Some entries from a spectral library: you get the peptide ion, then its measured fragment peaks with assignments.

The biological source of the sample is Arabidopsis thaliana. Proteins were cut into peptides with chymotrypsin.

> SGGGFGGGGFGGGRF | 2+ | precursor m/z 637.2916
  (218.101;1)
  (259.105;5) "b4"
  (262.108;2)
  (262.117;1) "int GGF"
  (271.098;2)
  (291.147;2)
  (304.123;2)
  (304.130;3)
  (313.121;1)
  (319.137;1)
  (343.130;2)
  (343.141;3)
  (360.169;5)
  (361.150;3)
  (378.177;21) "a5"
  (379.213;1) "y3"
  (388.160;6) "b5-H2O"
  (406.173;14) "b5"
  (406.197;1) "y9++"
  (416.193;1)
  (418.175;1)
  (434.193;5)
  (435.183;1)
  (435.223;9)
  (445.183;9) "b6-H2O"
  (454.703;1)
  (460.186;1)
  (462.217;1)
  (463.198;2) "b6"
  (472.192;2)
  (474.206;1)
  (476.225;3) "y5-NH3"
  (493.253;19) "y5"
  (494.229;3)
  (502.203;4) "b7-H2O"
  (519.745;1)
  (520.215;3) "b7"
  (527.750;1)
  (530.220;2)
  (532.812;2)
  (536.758;2) "y12++"
  (547.232;3)
  (550.282;2)
  (552.258;1)
  (554.750;3) "b14++"
  (554.768;1)
  (556.253;3)
  (559.223;2) "b8-H2O"
  (560.214;1)
  (566.485;1)
  (577.231;3) "b8"
  (582.341;2)
  (589.287;2)
  (593.775;2) "y14++"
  (595.282;1)
  (616.248;3) "b9-H2O"
  (618.356;1)
  (624.299;1)
  (630.271;1)
  (634.359;2)
  (640.322;14) "y6"
  (663.310;2)
  (686.294;2)
  (695.416;2)
  (695.936;2)
  (697.342;15) "y7"
  (703.319;4)
  (713.290;1)
  (721.341;4)
  (721.368;2)
  (727.729;1)
  (741.311;1)
  (753.335;1)
  (754.282;2)
  (754.314;2)
  (754.345;9)
  (754.363;32) "y8"
  (763.310;3) "b10-H2O"
  (768.321;1)
  (783.337;1)
  (810.353;1)
  (811.386;40) "y9"
  (812.342;2)
  (814.934;1)
  (833.369;2)
  (850.402;2)
  (851.370;1)
  (851.400;2)
  (868.352;3)
  (868.407;100) "y10"
  (877.377;2)
  (917.371;1)
  (1015.473;21) "y11"
  (1072.498;2) "y12"
  (1073.497;2) "y12 13C"
  (1129.526;8) "y13"
  (1168.505;2)
  (1255.567;31)
  (1273.573;31) "precursor"
  (1276.621;1)
Confidence: 99%

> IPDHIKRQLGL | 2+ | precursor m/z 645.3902
  (463.232;1) "b4"
  (494.788;1) "b8++"
  (523.307;1)
  (565.847;1)
  (575.314;1)
  (586.368;3) "y5"
  (589.328;2)
  (636.386;2) "precursor-H2O++"
  (714.463;8) "y6"
  (827.547;5) "y7"
  (875.484;2)
  (964.606;9) "y8"
  (1079.632;7) "y9"
  (1101.650;3) "b9"
  (1158.674;5) "b10"
  (1176.688;38) "y10"
  (1272.754;4)
  (1289.678;4)
  (1289.772;100) "precursor"
Confidence: 99%